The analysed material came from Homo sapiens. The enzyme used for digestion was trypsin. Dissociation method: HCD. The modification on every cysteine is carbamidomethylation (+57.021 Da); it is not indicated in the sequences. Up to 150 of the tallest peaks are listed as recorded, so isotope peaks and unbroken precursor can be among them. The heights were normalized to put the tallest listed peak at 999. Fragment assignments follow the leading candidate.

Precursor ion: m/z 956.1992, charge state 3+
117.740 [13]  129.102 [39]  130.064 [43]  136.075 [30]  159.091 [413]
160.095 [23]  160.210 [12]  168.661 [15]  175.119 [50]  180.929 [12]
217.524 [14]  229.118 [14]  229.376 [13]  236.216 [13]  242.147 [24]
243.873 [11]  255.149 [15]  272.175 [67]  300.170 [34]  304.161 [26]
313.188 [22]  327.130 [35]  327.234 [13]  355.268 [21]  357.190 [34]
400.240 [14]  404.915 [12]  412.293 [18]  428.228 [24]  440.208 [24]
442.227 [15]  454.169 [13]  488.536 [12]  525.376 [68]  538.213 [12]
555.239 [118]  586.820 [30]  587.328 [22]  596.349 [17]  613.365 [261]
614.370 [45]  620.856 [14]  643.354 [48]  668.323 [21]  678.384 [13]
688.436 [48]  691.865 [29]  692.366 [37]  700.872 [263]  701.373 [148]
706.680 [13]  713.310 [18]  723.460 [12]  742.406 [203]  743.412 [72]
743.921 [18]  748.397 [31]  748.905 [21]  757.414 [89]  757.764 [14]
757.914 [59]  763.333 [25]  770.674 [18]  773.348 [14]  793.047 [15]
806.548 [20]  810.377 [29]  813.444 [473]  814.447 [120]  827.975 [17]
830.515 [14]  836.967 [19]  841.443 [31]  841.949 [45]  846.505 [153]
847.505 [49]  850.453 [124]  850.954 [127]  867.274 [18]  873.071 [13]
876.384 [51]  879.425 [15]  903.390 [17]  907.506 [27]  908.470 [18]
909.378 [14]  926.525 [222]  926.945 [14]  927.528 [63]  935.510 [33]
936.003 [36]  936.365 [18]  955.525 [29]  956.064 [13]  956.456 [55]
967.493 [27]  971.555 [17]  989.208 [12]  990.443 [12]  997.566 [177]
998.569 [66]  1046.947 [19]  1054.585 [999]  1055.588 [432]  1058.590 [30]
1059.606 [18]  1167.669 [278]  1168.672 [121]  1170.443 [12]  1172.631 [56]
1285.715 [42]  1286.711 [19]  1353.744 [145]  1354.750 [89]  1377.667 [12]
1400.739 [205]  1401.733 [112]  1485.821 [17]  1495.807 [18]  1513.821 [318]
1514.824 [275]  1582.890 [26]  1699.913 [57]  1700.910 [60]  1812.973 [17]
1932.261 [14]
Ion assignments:
- y(10), 1054.585
- y(7), 813.444
- y(10) M+1, 1055.588
- immonium W, 159.091
- b(14), 1513.821
- y(11), 1167.669
- b(14) M+1, 1514.824
- b(13) 2+, 700.872
- y(5), 613.365
- y(8), 926.525
- b(13), 1400.739
- y(6), 742.406
- y(9), 997.566
- b(8), 846.505
- b(13) 2+ M+1, 701.373
- y(12), 1353.744
- b(15) 2+ M+1, 850.954
- b(15) 2+, 850.453
- y(11) M+1, 1168.672
- y(7) M+1, 814.447
- internal PDNID, 555.239
- b(13) M+1, 1401.733
- y(12) M+1, 1354.750
- b(14) 2+, 757.414
- y(6) M+1, 743.412
- b(5), 525.376
- internal IW-CO, 272.175
- y(9) M+1, 998.569
- y(8) M+1, 927.528
- b(15) M+1, 1700.910
- b(14) 2+ M+1, 757.914
- b(15), 1699.913
- b(11), 1172.631
- y(1), 175.119
- b(8) M+1, 847.505
- b(6), 688.436
- b(12) 2+, 643.354
- b(15)-NH3 2+, 841.949
- y(5) M+1, 614.370
- b(12), 1285.715
- b(13)-NH3 2+, 692.366
- b(17) 2+ M+1, 936.003
- internal PDN, 327.130
- internal IW, 300.170
- internal WIG, 357.190
- b(17) 2+, 935.510
- b(15)-H2O 2+, 841.443
- b(11) 2+, 586.820
- b(10), 1058.590
- immonium Y, 136.075
- b(13)-H2O 2+, 691.865
- y(2), 304.161
- internal WIGA, 428.228
- internal IGA, 242.147
- immonium W M+1, 160.095
- internal GAIA, 313.188
- b(3), 355.268
- internal PDNIDI, 668.323
- b(12) M+1, 1286.711
- b(4), 412.293
- b(14)-H2O, 1495.807
- b(16), 1812.973
- a(14), 1485.821
- internal ID, 229.118
What it could be: {"KLLGLYGTPDNIDIWIGAIAEPLVER": "99%"}
Monoisotopic mass: 2865.5640 Da; Precursor error: +4.1 ppm; Share of listed intensity explained: 87%; Bonds covered: 19 of 25; From protein: Lactoperoxidase (LPO, P22079); Protein positions: 596-621; Precursor neutral mass: 2865.576 Da